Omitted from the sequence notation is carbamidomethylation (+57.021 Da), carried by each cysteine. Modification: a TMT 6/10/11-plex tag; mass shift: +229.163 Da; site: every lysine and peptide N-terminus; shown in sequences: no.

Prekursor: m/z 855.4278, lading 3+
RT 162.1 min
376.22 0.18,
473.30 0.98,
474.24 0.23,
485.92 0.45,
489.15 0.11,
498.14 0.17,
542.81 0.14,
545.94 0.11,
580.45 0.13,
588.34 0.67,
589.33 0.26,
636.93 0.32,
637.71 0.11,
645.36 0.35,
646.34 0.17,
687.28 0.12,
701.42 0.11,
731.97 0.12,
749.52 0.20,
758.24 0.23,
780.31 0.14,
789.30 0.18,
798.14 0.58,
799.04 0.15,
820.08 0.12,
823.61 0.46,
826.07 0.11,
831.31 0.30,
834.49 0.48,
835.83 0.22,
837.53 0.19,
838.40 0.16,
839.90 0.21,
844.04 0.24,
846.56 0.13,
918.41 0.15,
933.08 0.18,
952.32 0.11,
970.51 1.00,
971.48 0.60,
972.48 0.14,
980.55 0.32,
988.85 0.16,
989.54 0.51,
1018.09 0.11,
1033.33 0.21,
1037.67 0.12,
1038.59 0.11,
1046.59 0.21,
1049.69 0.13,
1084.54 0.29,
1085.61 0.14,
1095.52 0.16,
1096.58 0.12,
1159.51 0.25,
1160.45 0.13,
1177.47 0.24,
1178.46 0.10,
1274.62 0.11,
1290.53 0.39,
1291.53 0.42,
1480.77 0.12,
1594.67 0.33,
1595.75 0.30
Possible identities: {"CVGVGESDGSIW(kyn)NPDGIDPK": "probable"}
Molecular formula: C104[13C]8H176N26[15N]2O38S
Calculated monoisotopic mass: 2563.2630 Da
Error: -0.6 ppm
Explained intensity: 65%
Bonds covered: 14 of 19
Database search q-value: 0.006
Precursor neutral mass: 2563.262 Da
Stretches of unproven order: C1-V2, G3-V4, G5-E6, G9-S10, D15-G16
Fragment ions: y(1) 376.22; y(2) 473.30; y(2) isotope 474.24; y(7)++ 485.92; b(2) 489.15; y(8)++ 542.81; b(10)-H2O++ 580.45; y(3) 588.34; b(11)-H2O++ 636.93; b(4) 645.36; b(4) isotope 646.34; y(4) 701.42; b(12)-H2O++ 731.97; b(13)++ 798.14; y(13)++ 823.61; b(6) 831.31; b(14)-H2O++ 837.53; b(14)++ 846.56; b(7) 918.41; y(7) 970.51; y(7) isotope 971.48; b(17)++ 988.85; b(8) 1033.33; b(18)++ 1046.59; y(8) 1084.54; y(8) isotope 1085.61; b(10)-H2O 1159.51; b(10)-H2O isotope 1160.45; b(10) 1177.47; b(10) isotope 1178.46; y(9) 1274.62; b(11) 1290.53; b(12) 1480.77; b(13) 1594.67; b(13) isotope 1595.75

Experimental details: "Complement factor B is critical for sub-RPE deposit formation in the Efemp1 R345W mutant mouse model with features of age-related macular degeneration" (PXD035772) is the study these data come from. The origin of the sample is Mus musculus. Peptides were generated by digestion with trypsin. Precursors were fragmented using CID; instrument: Orbitrap Fusion Lumos. Fragments were measured at unit resolution, so match them within 0.5 m/z.